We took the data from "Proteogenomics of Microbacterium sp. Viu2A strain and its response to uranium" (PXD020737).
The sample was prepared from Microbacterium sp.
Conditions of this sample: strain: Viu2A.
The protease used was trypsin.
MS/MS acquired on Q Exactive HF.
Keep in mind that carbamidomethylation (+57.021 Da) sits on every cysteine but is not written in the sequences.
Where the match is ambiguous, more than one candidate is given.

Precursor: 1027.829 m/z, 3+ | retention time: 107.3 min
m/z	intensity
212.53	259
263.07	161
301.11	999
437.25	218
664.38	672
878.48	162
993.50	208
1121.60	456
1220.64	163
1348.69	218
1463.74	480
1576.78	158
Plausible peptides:
- NGEVDM[+15.9949]VETGSQELIDQVKDVDGAVVYR (prob. 90%)
Formula: C129H209N35O50S | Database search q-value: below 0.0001
Explained peaks: 263.07 is internal DM[+15.9949]; 301.11 is b3; 437.25 is y3; 664.38 is y6; 878.48 is y8; 993.50 is y9; 1121.60 is y10; 1220.64 is y11; 1463.74 is y13